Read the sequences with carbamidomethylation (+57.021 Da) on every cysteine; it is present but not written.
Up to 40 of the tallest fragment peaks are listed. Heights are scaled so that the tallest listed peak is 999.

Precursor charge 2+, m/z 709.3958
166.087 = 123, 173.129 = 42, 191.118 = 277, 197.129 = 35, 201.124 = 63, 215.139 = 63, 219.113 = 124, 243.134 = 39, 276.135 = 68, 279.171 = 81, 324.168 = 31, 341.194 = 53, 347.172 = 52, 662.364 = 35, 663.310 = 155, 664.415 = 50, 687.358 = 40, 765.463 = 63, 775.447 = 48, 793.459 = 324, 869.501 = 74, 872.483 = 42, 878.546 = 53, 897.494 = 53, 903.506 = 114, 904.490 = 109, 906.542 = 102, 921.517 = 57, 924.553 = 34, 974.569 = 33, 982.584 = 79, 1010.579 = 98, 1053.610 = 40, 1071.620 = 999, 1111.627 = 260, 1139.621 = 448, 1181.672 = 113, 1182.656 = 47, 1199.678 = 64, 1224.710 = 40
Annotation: [(166.087, "y1"), (279.171, "y2"), (974.569, "y8"), (1071.620, "y9"), (1199.678, "y10"), (219.113, "b2"), (347.172, "b3"), (687.358, "b6"), (897.494, "b8"), (1010.579, "b9"), (1139.621, "b10"), (1053.610, "y9-H2O"), (1181.672, "y10-H2O"), (1182.656, "y10-NH3"), (191.118, "a2"), (869.501, "a8"), (982.584, "a9"), (1111.627, "a10"), (215.139, "LE-CO internal"), (243.134, "LE internal"), (276.135, "FQ internal"), (341.194, "PSR internal"), (664.415, "PSRPIL internal")]
Candidates, best first:
  AFQPSRPILELF, very high
Calculated monoisotopic mass: 1416.7765 Da; Explained intensity: 71%; Backbone bonds with an ion: 8 of 11; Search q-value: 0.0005; Source protein: SGTA homodimerisation domain-containing protein (sgt-1, Q21746); Order taken from the database: A1-F2, S5-R6, P7-I8

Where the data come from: This one is from Caenorhabditis elegans. Sample conditions: strain: syp-4::ha(ie29); gfp::cosa-1(meIs8); genotype: HA-tagged SYP-4, GFP-tagged COSA-1; material: meiotic nuclei from germline; time: young adult (48 hours after L1); medium: peptone-enriched nematode growth medium with E. coli OP50; treatment: bait: anti-HA antibody (SYP-4::HA); extract: anti-HA immunoprecipitation, in-gel digestion. The proteins underwent chymotrypsin digestion.